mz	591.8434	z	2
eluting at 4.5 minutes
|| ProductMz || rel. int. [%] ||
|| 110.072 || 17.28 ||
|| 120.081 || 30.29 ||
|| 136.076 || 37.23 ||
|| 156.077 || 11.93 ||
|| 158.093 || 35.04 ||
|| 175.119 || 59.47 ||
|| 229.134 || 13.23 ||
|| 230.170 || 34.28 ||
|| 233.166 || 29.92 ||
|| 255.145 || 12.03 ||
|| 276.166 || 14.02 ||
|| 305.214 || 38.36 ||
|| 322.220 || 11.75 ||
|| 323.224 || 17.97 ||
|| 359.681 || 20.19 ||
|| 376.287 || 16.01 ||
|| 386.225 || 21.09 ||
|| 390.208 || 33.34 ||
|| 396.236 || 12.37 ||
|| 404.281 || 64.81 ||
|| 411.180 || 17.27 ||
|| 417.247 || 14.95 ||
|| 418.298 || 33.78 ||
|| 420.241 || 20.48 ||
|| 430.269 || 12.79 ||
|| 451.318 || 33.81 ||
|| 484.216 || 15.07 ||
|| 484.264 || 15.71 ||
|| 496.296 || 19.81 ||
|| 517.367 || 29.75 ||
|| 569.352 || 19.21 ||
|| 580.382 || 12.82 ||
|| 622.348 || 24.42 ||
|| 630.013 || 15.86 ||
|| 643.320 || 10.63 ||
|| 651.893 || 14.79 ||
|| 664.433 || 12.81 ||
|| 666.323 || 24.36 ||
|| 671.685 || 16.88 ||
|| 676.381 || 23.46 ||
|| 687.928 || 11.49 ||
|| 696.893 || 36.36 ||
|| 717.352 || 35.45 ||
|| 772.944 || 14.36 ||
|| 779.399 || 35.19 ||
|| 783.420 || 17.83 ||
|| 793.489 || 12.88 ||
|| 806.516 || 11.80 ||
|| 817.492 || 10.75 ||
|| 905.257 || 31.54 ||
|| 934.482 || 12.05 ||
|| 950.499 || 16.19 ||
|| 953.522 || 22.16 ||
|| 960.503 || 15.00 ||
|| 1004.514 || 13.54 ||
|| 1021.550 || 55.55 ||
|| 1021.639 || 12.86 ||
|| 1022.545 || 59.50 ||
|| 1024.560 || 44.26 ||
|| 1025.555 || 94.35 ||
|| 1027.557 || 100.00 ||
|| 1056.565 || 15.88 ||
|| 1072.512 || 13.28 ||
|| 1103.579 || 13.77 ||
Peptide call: (tmtpro)-VIFENTR [very strong]
Elemental formula: C47[13C]7H88N12[15N]2O15 | Calculated monoisotopic mass: 1181.6729 Da | Mass error: -0.6 ppm | Share of listed intensity explained: 24% | Cleavages seen: 6 of 6 | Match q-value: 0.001 | Organism: Homo sapiens | Observed mass: 1181.672 Da
Peak identities: 404.28 (b1), 175.12 (y1), 305.21 (whole tag), 779.40 (y6), 158.09 (y1-NH3), 390.21 (y3), 120.08 (imm(F)), 517.37 (b2), 666.32 (y5), 376.29 (a1), 276.17 (y2), 664.43 (b3)

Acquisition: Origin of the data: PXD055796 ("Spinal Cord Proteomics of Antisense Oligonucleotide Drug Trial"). Species sampled: Homo sapiens. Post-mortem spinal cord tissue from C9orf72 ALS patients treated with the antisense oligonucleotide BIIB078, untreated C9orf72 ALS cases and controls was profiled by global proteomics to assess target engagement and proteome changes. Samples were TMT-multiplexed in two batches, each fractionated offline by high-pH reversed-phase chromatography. Recorded for this sample: run type: fraction series; material: spinal cord tissue; extract: high-pH reversed-phase peptide fraction; fraction: 87. Protease for the digest: trypsin. Instrument: Orbitrap Astral, HCD.